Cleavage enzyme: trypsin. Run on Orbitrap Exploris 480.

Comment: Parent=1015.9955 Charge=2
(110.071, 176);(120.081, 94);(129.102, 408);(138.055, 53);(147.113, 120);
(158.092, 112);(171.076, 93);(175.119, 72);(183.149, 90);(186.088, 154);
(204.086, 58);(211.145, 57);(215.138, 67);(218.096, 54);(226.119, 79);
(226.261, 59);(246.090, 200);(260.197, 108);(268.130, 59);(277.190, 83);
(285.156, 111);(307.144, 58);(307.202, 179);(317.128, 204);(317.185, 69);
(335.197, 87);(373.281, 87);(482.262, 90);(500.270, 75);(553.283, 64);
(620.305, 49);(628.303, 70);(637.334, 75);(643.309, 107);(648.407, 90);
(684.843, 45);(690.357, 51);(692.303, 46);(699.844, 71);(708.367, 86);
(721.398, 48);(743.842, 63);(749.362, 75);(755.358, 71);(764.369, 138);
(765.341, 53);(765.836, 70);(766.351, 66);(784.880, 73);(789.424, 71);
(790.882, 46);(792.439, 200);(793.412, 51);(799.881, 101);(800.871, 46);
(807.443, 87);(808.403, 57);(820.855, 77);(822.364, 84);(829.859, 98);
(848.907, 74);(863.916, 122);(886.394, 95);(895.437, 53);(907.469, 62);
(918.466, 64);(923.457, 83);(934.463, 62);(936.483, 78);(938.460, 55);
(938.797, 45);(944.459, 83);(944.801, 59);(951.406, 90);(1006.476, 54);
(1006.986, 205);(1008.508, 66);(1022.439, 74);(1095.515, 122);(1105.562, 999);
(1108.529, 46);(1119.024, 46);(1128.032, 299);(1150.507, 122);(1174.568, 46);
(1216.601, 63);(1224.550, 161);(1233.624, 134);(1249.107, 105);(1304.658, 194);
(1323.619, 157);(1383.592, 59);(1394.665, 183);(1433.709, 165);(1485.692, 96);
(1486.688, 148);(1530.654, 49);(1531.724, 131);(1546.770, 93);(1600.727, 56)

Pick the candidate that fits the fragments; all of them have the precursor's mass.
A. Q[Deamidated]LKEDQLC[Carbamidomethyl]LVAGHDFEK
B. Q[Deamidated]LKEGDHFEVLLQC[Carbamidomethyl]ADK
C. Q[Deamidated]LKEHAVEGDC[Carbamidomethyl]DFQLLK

C fits best. Count the b and y ions that match: 4 for A, 4 for B and 23 for C.

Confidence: 0.95
What each peak is: 129.102 is y1-H2O | 1006.986 is parent-H2O++ | 1394.665 is y12 | 110.071 is imm H | 1224.550 is y10 | 1323.619 is y11 | 1531.724 is y13 | 1095.515 is y9 | 147.113 is y1 | 260.197 is y2 | 829.859 is b14++ | 886.394 is b15++ | 120.081 is imm F | 648.407 is y5 | 482.262 is b4-H2O | 373.281 is y3 | 807.443 is b7 | 708.367 is b6 | 822.364 is y14-NH3++ | 923.457 is y7 | 936.483 is b8 | 820.855 is b14-H2O++ | 500.270 is b4 | 637.334 is b5 | 789.424 is b7-H2O | 765.836 is b13++ | 215.138 is a2 | 766.351 is y13++ | 918.466 is b8-H2O | 1383.592 is b12 | 690.357 is b6-H2O | 1530.654 is b13 | 620.305 is b5-NH3 | 692.303 is b12++ | 1108.529 is b10